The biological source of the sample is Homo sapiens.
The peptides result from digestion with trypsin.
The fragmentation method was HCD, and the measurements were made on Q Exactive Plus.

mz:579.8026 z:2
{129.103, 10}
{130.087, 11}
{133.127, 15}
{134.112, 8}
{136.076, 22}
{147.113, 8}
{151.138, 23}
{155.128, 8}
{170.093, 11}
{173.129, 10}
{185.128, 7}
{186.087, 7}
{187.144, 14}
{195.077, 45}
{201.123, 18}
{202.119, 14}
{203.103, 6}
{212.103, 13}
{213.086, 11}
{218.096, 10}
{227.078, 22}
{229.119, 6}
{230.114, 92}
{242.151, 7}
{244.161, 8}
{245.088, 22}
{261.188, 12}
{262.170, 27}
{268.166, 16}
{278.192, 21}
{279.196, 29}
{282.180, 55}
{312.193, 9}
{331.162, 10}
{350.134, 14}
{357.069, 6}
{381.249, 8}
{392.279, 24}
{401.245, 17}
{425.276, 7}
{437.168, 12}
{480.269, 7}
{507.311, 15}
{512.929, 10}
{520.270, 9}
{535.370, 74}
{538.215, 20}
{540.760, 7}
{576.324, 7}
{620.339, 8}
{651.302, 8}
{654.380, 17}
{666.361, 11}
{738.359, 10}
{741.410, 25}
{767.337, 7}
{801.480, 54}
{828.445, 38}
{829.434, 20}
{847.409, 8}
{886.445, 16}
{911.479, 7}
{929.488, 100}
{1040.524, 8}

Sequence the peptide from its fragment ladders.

Precursor neutral mass is 1157.591 Da (m/z 579.8026, charge state 2+).

y-ion series, C-terminus onward, starting at 19.018 (water plus a proton):
y1 151.138: +132.120 = K(+4.03)
y2 279.196: +128.058 = Q
y3 392.279: +113.083 = L/I
y4 507.311: +115.032 = D
y5 654.380: +147.069 = F
y6 741.410: +87.030 = S
y7 828.445: +87.035 = S
y8 929.488: +101.043 = T
Interval from the last y ion to the full peptide (MH+): 229.11 = maybe Q + T; order not shown

b ions in order from the N-terminus, measured from a proton (1.007):
b2 230.114: +229.107 = maybe Q + T; order not shown
b3 331.162: +101.048 = T

What the steps support is (229.107 Da)TSSFDLQK[Label:2H(4)]; they leave the rest open. Each L may be isoleucine.

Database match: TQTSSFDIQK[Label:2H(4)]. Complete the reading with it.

The gap of 229.107 is TQ, calculated 229.106.
Whole peptide: calculated 1157.587 Da, measured 1157.591.

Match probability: 99%
Assigned peaks:
ion	m/z
y1	151.138
y2	279.196
y3	392.279
y4	507.311
y5	654.380
y6	741.410
y7	828.445
y8	929.488
b2	230.114
b3	331.162
y1-H2O	133.127
y1-NH3	134.112
y2-H2O	261.188
y2-NH3	262.170
y8-H2O	911.479
y9-NH3	1040.524
y9-H2O^2	520.270
b2-H2O	212.103
b2-NH3	213.086
a2	202.119
internal SFD	350.134
internal SSFD	437.168